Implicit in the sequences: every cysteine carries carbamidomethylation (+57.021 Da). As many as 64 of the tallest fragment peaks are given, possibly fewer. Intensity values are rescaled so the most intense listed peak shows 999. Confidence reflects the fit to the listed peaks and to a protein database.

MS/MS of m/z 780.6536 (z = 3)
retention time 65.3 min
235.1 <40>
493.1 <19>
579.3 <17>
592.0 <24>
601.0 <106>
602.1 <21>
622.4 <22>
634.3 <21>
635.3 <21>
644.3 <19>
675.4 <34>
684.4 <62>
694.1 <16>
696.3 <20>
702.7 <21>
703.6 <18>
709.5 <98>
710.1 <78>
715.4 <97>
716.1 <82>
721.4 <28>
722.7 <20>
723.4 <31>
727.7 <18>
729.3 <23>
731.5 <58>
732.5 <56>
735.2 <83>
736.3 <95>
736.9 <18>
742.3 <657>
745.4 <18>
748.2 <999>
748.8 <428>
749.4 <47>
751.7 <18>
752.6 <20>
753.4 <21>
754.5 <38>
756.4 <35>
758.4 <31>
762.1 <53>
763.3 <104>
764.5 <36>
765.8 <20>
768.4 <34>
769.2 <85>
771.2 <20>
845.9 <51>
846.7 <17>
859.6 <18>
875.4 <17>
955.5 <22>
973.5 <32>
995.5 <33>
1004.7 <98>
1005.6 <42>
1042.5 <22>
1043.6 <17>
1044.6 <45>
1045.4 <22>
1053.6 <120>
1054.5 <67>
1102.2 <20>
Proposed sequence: HPS[Phospho]IETLDS[Phospho]PTGSHVEWCK (0.75) or HPS[Phospho]IETLDSPTGS[Phospho]HVEWCK (0.15)
Source protein: Phosphatidylinositol-3-phosphate phosphatase MTMR1 (Mtmr1, Q9Z2C4)
Organism: Mus musculus
Measured neutral mass: 2338.939 Da
Ion assignments (top candidate): b2 235.1, y10^2 601.0, y4 622.4, y11-H3PO4^2 635.3, y11^2 684.4, y5 721.4, y18^3 735.2, p-H3PO4^3 748.2, y13-H3PO4^2 749.4, b8 973.5, y17-H3PO4^2 1004.7, b9-H3PO4 1042.5, b9-H3PO4 M+1 1043.6, y17^2 1053.6

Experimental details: The specimen is from Mus musculus. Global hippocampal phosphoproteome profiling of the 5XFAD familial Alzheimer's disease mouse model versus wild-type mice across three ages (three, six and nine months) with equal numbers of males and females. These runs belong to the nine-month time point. The sample: material: hippocampus; time: 9 months of age; extract: TiO2-enriched phosphopeptides. Digested with trypsin. The peptide ions were fragmented by CID; the mass spectrometer was LTQ Orbitrap Elite. Fragments were measured at unit resolution, so match them within 0.5 m/z.